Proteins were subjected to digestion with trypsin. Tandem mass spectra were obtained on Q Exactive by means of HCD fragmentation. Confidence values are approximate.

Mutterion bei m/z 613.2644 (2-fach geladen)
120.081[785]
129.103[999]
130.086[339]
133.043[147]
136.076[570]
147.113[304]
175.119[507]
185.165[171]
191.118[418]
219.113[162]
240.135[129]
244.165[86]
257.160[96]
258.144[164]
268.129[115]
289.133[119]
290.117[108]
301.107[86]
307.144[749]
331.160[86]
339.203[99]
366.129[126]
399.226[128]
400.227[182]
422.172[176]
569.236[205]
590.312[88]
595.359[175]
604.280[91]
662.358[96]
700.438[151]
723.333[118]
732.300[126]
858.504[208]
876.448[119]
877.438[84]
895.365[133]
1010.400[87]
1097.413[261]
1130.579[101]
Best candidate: KSDYYFDC[Carbamidomethyl]K [near certain]
Modified residues: carbamidomethylation on C8
Calculated monoisotopic mass: 1224.5121 Da
Share of listed intensity explained: 60%
Bonds covered: 8 of 8
Marked peaks:
147.11 → y1
307.14 → y2
422.17 → y3
569.24 → y4
732.30 → y5
895.37 → y6
1010.40 → y7
1097.41 → y8
331.16 → b3
129.10 → y1-H2O
130.09 → y1-NH3
289.13 → y2-H2O
290.12 → y2-NH3
366.13 → internal-SDY
120.08 → immonium F
133.04 → immonium C(cam)
136.08 → immonium Y